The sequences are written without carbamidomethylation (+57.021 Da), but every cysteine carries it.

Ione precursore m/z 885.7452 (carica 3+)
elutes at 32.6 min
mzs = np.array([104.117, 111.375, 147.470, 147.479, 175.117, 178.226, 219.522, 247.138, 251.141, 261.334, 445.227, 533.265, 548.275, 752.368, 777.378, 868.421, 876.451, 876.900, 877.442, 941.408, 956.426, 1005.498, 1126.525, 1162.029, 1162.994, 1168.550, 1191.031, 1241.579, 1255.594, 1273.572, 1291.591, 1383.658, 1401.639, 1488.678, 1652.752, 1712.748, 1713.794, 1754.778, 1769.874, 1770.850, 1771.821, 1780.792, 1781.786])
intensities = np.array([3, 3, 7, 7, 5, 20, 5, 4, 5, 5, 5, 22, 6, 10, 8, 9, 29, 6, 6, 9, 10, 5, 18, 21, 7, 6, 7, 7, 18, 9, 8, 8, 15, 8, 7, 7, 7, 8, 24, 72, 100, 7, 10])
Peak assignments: 175.12 y1; 548.28 y5; 752.37 y7; 956.43 y9; 1126.53 y11; 445.23 z4; 1273.57 z12; 1401.64 z13; 1488.68 z14; 1780.79 z16; 1291.59 z24^2; 1162.03 b22^2; 777.38 c8; 876.45 c9; 1005.50 c10; 1168.55 c11; 1255.59 c12; 1383.66 c13; 247.14 z2+H; 533.27 z5+H; 941.41 z9+H; 1781.79 z16+H
Proposed sequence: GTTGAPKM[+15.9949]VEYSQYGLGM[+15.9949]GFSQASR
Confidence: 99%
Formula: C113H175N31O39S2
Intensity explained: 43%
Backbone bonds with an ion: 14 of 24

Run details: Sample conditions: run type: standard; material: synthetic tryptic peptide pool. Fragmentation: EThcD; instrument: Orbitrap Fusion ETD. Source: synthetic peptides.